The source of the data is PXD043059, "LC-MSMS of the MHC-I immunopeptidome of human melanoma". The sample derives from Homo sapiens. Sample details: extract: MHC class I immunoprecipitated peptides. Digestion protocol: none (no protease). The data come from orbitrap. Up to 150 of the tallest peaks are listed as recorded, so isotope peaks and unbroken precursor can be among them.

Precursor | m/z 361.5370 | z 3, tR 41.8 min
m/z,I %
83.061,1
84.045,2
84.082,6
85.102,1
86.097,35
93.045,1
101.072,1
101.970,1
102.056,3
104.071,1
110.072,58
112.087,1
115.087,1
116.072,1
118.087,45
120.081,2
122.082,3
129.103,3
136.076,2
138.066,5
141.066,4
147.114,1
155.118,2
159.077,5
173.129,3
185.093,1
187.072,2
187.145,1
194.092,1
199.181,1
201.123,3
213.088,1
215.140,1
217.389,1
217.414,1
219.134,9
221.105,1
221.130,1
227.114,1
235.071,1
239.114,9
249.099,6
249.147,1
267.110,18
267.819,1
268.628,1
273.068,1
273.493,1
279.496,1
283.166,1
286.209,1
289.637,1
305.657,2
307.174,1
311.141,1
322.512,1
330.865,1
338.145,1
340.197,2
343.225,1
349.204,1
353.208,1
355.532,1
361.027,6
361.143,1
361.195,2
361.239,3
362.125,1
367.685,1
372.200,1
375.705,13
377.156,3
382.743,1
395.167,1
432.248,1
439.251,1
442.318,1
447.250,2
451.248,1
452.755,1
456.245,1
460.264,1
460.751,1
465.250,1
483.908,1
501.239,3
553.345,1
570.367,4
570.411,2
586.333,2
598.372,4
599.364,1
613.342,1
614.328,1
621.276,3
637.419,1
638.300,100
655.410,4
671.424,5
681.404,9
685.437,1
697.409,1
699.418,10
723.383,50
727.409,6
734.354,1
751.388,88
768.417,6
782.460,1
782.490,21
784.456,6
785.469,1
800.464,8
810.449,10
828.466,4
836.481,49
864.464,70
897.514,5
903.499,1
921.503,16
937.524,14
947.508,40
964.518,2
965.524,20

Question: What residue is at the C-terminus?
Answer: The residue is valine (V).

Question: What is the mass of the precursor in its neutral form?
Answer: 1081.589 Da, where the mass equals 3 times (m/z − 1.00728).

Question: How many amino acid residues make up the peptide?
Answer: 9 amino acid residues.

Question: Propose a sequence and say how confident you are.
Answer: HEQSRIITV
Est. probability: 0.99

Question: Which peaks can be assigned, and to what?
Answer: 638.300: b5, 751.388: b6, 864.464: b7, 110.072: imm(H), 836.481: a7, 118.087: y1, 947.508: b8-H2O, 86.097: imm(L/I), 965.524: b8, 267.110: b2, 937.524: a8, 239.114: a2, 219.134: y2, 249.099: b2-H2O, 201.123: y2-H2O, 377.156: b3-H2O, 621.276: b5-NH3, 102.056: imm(E), 84.045: imm(E-H2O), 372.200: internal-QSR, 734.354: b6-NH3, 367.685: b6-NH3(2+), 395.167: b3, 215.140: internal-IT, 101.072: imm(Q), 112.087: imm(R-NH3), 311.141: b5-NH3(2+), 355.532: parent-H2O(3+), 187.145: internal-IT-CO

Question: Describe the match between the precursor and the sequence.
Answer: m/z calculated: 361.5366. Resulting error: +1.1 ppm.

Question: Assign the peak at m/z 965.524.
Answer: m/z 965.524, ion b8, the first 8 residues (HEQSRIIT), charge 1+.